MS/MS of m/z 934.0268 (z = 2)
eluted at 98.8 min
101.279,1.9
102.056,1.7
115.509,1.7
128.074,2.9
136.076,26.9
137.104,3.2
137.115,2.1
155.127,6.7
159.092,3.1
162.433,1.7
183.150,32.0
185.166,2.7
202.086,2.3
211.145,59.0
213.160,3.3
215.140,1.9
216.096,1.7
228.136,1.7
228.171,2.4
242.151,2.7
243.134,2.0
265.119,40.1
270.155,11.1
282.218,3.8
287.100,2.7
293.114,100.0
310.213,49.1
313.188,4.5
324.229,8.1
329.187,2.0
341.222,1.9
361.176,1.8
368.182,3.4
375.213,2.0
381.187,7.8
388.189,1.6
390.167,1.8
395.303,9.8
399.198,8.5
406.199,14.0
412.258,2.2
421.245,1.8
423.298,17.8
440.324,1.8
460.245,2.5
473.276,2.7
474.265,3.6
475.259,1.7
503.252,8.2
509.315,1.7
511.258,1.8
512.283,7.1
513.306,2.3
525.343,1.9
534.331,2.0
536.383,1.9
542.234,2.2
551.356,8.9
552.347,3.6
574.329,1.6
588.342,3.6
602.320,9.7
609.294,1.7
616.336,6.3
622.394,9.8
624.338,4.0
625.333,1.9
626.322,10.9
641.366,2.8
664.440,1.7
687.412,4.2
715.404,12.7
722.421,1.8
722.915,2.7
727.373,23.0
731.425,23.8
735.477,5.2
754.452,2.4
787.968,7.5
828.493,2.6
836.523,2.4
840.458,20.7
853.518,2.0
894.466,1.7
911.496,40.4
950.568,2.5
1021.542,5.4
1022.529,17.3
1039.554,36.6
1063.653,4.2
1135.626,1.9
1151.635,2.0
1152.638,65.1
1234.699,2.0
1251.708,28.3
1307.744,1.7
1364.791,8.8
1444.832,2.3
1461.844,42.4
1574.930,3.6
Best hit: YELPLVIQALTNIEDK[+8.0142]
Conf.: 90%
Mods: a heavy SILAC label on K16; Formula: C79[13C]6H139N17[15N]2O27; Calculated monoisotopic mass: 1866.0230 Da; Precursor error: +8.6 ppm; Share of listed intensity explained: 86%; Backbone bonds with an ion: 14 of 15; Protein match: Sodium-coupled neutral amino acid symporter 2 (SLC38A2, Q96QD8); Position in protein: 171-186; Species: Homo sapiens; Measured neutral mass: 1866.039 Da; Residues the ladder does not order: Y1-E2
Matched peaks: 102.056 = imm. E; 136.076 = imm. Y; 155.127 = y1; 183.150 = internal LP-CO; 185.166 = internal LV-CO; 211.145 = internal LP; 213.160 = internal LV; 215.140 = internal LT; 216.096 = internal TN; 228.136 = internal NI; 242.151 = internal IQ; 243.134 = internal EL; 265.119 = a2; 270.155 = y2; 293.114 = b2; 310.213 = internal PLV; 313.188 = internal IQA; 324.229 = internal LPL; 341.222 = internal VIQ; 381.187 = y3-H2O; 388.189 = b3-H2O; 399.198 = y3; 406.199 = b3; 412.258 = internal VIQA; 423.298 = internal LPLV; 475.259 = a4; 503.252 = b4; 512.283 = y4; 551.356 = internal PLVIQ; 588.342 = a5; 609.294 = y5-NH3; 616.336 = b5; 622.394 = internal PLVIQA; 626.322 = y5; 687.412 = a6; 715.404 = b6; 722.421 = y13-H2O++; 722.915 = y13-NH3++; 727.373 = y6; 731.425 = y13++; 787.968 = y14++; 828.493 = b7; 840.458 = y7; 894.466 = y8-NH3; 911.496 = y8; 1021.542 = y9-H2O; 1022.529 = y9-NH3; 1039.554 = y9; 1152.638 = y10; 1251.708 = y11; 1364.791 = y12; 1461.844 = y13; 1574.930 = y14

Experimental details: The analysed material came from Homo sapiens. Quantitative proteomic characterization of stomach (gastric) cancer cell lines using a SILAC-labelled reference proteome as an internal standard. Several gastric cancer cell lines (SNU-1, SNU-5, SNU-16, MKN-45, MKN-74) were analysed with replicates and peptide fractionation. Conditions of this sample: strain: SNU-16; material: cells; health: stomach cancer; fraction: fraction 6. The protein sample was treated with trypsin for digestion. Mass spectrometer Q Exactive, fragmentation HCD.